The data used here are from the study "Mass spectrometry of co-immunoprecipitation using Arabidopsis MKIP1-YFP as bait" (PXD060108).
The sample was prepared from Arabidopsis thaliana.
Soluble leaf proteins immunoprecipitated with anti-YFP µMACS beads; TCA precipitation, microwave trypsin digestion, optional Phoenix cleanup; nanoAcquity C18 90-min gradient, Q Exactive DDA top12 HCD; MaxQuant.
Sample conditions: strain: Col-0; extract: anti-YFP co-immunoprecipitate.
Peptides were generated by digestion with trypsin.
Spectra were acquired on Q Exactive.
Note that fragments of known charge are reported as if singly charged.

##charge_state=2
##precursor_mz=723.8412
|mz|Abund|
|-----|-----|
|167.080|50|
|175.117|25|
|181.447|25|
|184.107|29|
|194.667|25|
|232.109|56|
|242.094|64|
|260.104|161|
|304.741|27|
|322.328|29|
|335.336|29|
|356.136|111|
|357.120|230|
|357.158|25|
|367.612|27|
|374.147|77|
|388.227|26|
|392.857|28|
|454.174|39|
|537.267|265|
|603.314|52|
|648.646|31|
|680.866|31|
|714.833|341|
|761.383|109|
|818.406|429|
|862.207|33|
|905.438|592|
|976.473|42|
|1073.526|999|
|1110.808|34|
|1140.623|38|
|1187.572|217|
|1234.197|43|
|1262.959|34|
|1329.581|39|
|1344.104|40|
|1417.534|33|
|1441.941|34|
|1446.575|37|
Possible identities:
1. QMNPASGGTSGAAAAR [confident]
Precursor mass error: -0.2 ppm
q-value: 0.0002
Measured neutral mass: 1445.668 Da
Marked peaks:
y1 175.117
a2 232.109
b2-H2O 242.094
b2 260.104
b3-H2O 356.136
b3-NH3 357.120
b3 374.147
y4 388.227
b4-NH3 454.174
y13(2+) 537.267
y7 603.314
precursor-H2O(2+) 714.833
y9 761.383
y10 818.406
y11 905.438
y12 976.473
y13 1073.526
y14 1187.572